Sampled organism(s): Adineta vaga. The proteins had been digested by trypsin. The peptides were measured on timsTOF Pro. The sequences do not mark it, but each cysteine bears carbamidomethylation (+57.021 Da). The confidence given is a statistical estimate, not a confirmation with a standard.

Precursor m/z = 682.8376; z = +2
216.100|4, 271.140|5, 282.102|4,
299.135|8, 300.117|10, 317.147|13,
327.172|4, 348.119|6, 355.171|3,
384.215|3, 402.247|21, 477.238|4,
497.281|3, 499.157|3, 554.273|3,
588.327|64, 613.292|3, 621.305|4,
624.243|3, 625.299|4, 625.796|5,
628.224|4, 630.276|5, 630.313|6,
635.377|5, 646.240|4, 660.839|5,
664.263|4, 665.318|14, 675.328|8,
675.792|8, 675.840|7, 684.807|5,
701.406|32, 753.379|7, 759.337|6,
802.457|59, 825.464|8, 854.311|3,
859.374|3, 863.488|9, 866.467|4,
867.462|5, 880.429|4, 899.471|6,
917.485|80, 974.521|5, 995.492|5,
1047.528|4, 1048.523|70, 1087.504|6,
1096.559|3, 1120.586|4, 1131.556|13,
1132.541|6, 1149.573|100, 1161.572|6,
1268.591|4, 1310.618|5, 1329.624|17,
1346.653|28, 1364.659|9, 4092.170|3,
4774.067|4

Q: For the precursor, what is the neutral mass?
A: That works out to 1363.661 Da: (m/z − 1.00728) × 2.

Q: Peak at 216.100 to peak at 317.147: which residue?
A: The match is threonine (T): gap 101.047, residue mass 101.048.

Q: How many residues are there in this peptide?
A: Its length is 11 residues.

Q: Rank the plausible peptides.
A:
1) SQTMDTLWNLR - 0.99

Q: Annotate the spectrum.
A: y3 402.247, y4 588.327, y5 701.406, y6 802.457, y7 917.485, y8 1048.523, y9 1149.573, b2 216.100, b3 317.147, b6 664.263, y7-H2O 899.471, y9-H2O 1131.556, y9-NH3 1132.541, y10-H2O²⁺ 630.313, b3-H2O 299.135, b3-NH3 300.117, b7-H2O 759.337, p 1364.659

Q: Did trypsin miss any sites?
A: Count: 0.

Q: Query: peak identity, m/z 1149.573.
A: m/z 1149.573 is assigned as y9, that is, the last 9 residues (TMDTLWNLR), charge 1+.

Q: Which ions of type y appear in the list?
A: y3, y4, y5, y6, y7, y8 and y9.